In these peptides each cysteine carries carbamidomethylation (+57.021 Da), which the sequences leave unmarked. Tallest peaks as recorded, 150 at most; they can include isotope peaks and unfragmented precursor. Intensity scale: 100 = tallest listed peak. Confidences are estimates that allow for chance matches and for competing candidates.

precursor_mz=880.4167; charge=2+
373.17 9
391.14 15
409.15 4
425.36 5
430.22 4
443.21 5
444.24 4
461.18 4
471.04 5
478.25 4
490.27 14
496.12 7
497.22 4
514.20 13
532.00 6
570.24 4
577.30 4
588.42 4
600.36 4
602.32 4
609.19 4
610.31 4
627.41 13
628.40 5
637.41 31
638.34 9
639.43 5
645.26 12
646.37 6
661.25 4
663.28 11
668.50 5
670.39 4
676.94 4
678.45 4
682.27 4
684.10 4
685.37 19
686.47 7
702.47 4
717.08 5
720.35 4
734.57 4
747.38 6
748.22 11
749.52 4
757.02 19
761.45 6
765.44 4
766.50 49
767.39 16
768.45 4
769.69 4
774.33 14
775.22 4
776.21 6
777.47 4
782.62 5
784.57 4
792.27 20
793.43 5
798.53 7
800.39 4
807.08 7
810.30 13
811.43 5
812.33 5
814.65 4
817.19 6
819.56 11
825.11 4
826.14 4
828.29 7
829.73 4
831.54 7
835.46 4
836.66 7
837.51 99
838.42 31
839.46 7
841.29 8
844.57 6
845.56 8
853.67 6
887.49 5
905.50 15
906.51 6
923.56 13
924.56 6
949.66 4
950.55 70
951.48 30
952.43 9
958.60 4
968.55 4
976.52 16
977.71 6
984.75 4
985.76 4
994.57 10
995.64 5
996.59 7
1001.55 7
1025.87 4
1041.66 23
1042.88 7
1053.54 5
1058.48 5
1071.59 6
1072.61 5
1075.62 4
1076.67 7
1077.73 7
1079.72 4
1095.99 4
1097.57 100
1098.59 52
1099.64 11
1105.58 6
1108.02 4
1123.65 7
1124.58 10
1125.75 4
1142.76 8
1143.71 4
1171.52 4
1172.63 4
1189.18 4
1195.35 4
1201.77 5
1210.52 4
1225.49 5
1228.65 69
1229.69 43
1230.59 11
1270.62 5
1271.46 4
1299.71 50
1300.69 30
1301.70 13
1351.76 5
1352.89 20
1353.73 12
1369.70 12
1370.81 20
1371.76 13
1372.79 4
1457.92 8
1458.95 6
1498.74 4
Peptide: AGSSSAAMFLAEFVEDK - 99%
Calculated monoisotopic mass: 1758.8135 Da
Mass error: +3.1 ppm
Explained intensity: 59%
From protein: Probable cytosol aminopeptidase (pepA, Q600J3)
Protein positions: 409-425
Organism: Mesomycoplasma hyopneumoniae
Precursor neutral mass: 1758.819 Da
Stretches of unproven order: A1-S4, D16-K17
Peak annotations: 391.14 = y3+ | 490.27 = y4+ | 637.41 = y5+ | 766.50 = y6+ | 837.51 = y7+ | 950.55 = y8+ | 1097.57 = y9+ | 1228.65 = y10+ | 1299.71 = y11+ | 1370.81 = y12+ | 1457.92 = y13+ | 461.18 = b6+ | 663.28 = b8+ | 810.30 = b9+ | 923.56 = b10+ | 994.57 = b11+ | 1123.65 = b12+ | 1270.62 = b13+ | 1369.70 = b14+ | 1498.74 = b15+ | 443.21 = b6-H2O+ | 514.20 = b7-H2O+ | 645.26 = b8-H2O+ | 905.50 = b10-H2O+ | 976.52 = b11-H2O+ | 1105.58 = b12-H2O+ | 1351.76 = b14-H2O+ | 373.17 = y3-H2O+ or b5-NH3+ | 638.34 = y5+ M+1 | 646.37 = b8-H2O+ M+1 | 767.39 = y6+ M+1 | 811.43 = b9+ M+1 | 838.42 = y7+ M+1 | 906.51 = b10-H2O+ M+1 | 924.56 = b10+ M+1 | 951.48 = y8+ M+1 | 977.71 = b11-H2O+ M+1 | 995.64 = b11+ M+1 | 1098.59 = y9+ M+1 | 1229.69 = y10+ M+1 | 1271.46 = b13+ M+1 | 1300.69 = y11+ M+1 | 1371.76 = y12+ M+1 | 1458.95 = y13+ M+1

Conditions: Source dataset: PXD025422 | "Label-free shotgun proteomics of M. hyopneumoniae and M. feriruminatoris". The study covers Mesomycoplasma hyopneumoniae 232 and Mycoplasma feriruminatoris. Whole-proteome label-free shotgun comparison of a slow-growing mycoplasma (M. hyopneumoniae) and a fast-growing one (M. feriruminatoris) to study proteome features linked to growth rate. Cells of each species were grown in their own medium, lysed with urea or SDS buffer, with two biological replicates per condition and species. Sample details: strain: 232; material: cells; medium: Hayflick medium without glucose with 0.5% sodium pyruvate; time: 48 h growth. The digesting enzyme was trypsin. Tandem mass spectra were obtained on LTQ Orbitrap Velos by means of CID fragmentation. Fragments were measured at unit resolution, so match them within 0.5 m/z.